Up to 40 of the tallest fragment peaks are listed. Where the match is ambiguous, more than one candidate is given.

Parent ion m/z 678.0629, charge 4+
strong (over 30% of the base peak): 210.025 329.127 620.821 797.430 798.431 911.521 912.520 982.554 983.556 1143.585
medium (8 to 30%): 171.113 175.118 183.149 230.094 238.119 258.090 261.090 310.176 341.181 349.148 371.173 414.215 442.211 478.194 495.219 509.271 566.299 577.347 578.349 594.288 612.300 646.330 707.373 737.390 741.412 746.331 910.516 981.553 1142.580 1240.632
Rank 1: QGPTEVLM(ox)EM(ox)EDWSGNKVHAQYK
Match probability: 60%
Peak identities: 594.29 [b6-H2O] | 646.33 [y5] | 612.30 [b6] | 509.27 [y4] | 310.18 [y2] | 707.37 [b7-H2O] | 566.30 [y10++] | 495.22 [b5-H2O]

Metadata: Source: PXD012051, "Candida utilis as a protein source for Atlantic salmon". Sampled organism(s): Salmo salar. Sample conditions: material: blood plasma. Protease used: trypsin. The mass spectrometer used for acquisition was Q Exactive.